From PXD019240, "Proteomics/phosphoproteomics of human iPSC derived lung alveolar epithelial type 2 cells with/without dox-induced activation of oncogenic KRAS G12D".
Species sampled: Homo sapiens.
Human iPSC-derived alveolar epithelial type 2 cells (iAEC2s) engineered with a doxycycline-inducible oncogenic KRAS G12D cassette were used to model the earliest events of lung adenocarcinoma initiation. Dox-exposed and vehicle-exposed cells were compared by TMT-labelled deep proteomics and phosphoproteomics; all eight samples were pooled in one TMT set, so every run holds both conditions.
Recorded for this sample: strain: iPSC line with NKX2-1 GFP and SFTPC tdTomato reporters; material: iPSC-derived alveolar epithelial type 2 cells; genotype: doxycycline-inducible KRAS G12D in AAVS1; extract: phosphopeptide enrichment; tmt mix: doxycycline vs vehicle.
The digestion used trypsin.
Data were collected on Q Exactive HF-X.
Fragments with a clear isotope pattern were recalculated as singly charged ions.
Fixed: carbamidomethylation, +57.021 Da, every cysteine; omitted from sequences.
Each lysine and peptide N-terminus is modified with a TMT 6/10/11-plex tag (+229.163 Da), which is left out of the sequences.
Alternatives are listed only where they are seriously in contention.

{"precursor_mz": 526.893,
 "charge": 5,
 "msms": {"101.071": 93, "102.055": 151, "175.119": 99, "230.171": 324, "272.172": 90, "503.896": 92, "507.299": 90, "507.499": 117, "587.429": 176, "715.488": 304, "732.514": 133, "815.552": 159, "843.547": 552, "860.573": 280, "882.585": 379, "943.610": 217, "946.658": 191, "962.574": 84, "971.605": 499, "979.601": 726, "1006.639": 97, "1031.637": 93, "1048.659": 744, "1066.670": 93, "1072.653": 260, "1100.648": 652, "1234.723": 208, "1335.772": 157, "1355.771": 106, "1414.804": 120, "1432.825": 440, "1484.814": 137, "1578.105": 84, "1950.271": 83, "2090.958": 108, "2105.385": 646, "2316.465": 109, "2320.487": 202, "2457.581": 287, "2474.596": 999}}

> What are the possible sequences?
  KQQQEPTGEPS[+79.9663]PKRPR (confidence 99%)

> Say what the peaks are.
101.071 [Q immonium], 102.055 [E immonium], 175.119 [y1], 230.171 [intact tag], 272.172 [y2], 507.299 [p-H3PO4(5+)], 507.499 [p-H3PO4(5+) M+1], 587.429 [b1], 715.488 [b2], 815.552 [a3], 843.547 [b3], 882.585 [y5], 943.610 [a4], 971.605 [b4], 1048.659 [y7-H3PO4], 1072.653 [a5], 1100.648 [b5], 1234.723 [y9-H3PO4], 1335.772 [y10-H3PO4], 1355.771 [b8], 1432.825 [y11-H3PO4], 1484.814 [b9]

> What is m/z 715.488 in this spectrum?
m/z 715.488 is labelled b2, which refers to the first 2 residues (KQ), charge 1+.